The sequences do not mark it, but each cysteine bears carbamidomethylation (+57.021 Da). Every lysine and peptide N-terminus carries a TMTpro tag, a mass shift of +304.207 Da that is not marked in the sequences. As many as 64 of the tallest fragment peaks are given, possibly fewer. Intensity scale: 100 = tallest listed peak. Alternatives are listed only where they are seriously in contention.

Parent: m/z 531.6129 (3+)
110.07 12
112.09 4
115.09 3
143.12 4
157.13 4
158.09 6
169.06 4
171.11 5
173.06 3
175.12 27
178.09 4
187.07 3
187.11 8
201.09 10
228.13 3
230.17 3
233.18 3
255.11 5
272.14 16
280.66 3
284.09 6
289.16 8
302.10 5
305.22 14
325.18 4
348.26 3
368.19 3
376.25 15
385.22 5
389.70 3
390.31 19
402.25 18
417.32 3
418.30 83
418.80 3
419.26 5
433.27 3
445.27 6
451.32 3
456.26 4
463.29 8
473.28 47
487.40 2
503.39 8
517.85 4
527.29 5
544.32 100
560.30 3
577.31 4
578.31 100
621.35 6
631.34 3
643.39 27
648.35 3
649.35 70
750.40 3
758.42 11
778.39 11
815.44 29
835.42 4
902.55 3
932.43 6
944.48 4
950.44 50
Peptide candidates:
1. ASDAEGDVAALNR (99%)
Mods: only the fixed ones
Elemental formula: C59[13C]7H110N18[15N]2O25
Mass error: +2.6 ppm
Share of listed intensity explained: 76%
Bond coverage: 12 of 12
Organism: Homo sapiens
Neutral mass: 1591.817 Da
Fragment ions: imm. R-NH3 (112.09); int VA-CO (143.12); y(1)-NH3 (158.09); int VA (171.11); int GD (173.06); y(1) (175.12); int DA (187.07); int AE (201.09); int LN (228.13); y(2)-NH3 (272.14); int EGD-H2O (284.09); y(2) (289.16); int EGD (302.10); cleaved tag (305.22); a(1) (348.26); b(1) (376.25); y(3)-NH3 (385.22); y(3) (402.25); b(2)-H2O (445.27); y(4)-NH3 (456.26); b(2) (463.29); y(4) (473.28); y(5)-NH3 (527.29); y(5) (544.32); b(3)-H2O (560.30); b(3) (578.31); a(4) (621.35); b(4)-H2O (631.34); y(6) (643.39); b(4) (649.35); a(5) (750.40); y(7) (758.42); b(5) (778.39); y(8) (815.44); b(6) (835.42); b(7)-H2O (932.43); y(9) (944.48); b(7) (950.44)

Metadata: Taxon: Homo sapiens. Sample details: material: cells. Digestion was done with trypsin. Fragmentation used: HCD.